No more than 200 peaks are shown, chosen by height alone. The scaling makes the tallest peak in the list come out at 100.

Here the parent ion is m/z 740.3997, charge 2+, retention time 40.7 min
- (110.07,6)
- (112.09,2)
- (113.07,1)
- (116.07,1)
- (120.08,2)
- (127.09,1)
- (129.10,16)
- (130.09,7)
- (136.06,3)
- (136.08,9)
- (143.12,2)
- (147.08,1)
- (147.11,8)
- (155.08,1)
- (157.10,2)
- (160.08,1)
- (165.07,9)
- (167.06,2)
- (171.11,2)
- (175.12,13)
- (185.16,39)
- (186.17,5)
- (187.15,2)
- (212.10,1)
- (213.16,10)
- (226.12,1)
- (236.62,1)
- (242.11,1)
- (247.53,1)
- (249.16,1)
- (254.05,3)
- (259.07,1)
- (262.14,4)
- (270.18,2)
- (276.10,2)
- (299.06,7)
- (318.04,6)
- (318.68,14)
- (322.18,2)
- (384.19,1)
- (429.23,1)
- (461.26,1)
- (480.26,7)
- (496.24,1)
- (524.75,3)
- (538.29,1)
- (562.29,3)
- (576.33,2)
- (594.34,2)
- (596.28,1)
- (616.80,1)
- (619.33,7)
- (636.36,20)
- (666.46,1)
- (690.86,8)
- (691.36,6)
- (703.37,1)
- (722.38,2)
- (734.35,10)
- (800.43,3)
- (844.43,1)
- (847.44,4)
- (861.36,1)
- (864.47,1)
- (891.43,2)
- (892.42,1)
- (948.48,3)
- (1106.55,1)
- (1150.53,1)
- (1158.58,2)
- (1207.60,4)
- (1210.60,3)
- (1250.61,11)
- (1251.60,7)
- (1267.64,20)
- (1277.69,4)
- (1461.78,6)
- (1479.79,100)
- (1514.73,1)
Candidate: VIGSGTTLDSARFR
Match confidence: 0.99
Mods: none; Elemental formula: C63H106N20O21; Theoretical neutral mass: 1478.7841 Da; Share of listed intensity explained: 60%; Bond coverage: 8 of 13; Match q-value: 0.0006; Neutral mass: 1478.785 Da
Assignments:
R-NH3 immonium	112.09
F immonium	120.08
y1	175.12
a2	185.16
a2 M+1	186.17
b2	213.16
b3	270.18
y2	322.18
y3-NH3	461.26
y10²⁺	562.29
y5-NH3	619.33
y5	636.36
y13²⁺	690.86
y6-NH3	734.35
b9	844.43
y7-NH3	847.44
y7	864.47
y8-NH3	948.48
y10-NH3	1106.55
y11	1210.60
y12-NH3	1250.61
y12	1267.64
parent	1479.79

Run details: Recorded for this sample: organism: Bacillus sp. The digest was prepared with trypsin.